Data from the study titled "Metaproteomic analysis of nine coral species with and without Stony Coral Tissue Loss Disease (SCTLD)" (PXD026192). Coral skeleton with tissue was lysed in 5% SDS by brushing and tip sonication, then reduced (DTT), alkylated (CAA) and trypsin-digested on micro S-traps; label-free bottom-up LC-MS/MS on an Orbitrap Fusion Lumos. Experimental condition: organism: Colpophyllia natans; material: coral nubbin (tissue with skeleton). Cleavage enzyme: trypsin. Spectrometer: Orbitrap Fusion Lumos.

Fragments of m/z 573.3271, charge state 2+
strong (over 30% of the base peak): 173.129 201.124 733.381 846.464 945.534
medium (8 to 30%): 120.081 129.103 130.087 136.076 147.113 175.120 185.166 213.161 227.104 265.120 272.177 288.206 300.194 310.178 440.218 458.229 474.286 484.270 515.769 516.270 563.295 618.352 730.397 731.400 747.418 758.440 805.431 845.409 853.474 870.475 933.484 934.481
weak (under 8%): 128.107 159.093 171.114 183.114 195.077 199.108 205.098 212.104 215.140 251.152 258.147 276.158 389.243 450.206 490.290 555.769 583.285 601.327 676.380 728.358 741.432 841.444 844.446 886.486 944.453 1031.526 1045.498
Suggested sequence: SLVIDQTIEK
How sure: almost certain
Mods: none
Elemental formula: C50H88N12O18
Theoretical neutral mass: 1144.6340 Da
Intensity explained: 56%
Cleavages seen: 8 of 9
Precursor neutral mass: 1144.640 Da
Assignments: y1-H2O = 129.103, y1-NH3 = 130.087, y1 = 147.113, a2 = 173.129, b2-H2O = 183.114, internal LV-CO = 185.166, b2 = 201.124, internal LV = 213.161, internal TI = 215.140, y2-H2O = 258.147, y2 = 276.158, b3 = 300.194, y3 = 389.243, internal IDQT = 458.229, y4 = 490.290, y5-NH3 = 601.327, y5 = 618.352, y6 = 733.381, y7 = 846.464, b8-NH3 = 853.474, y8 = 945.534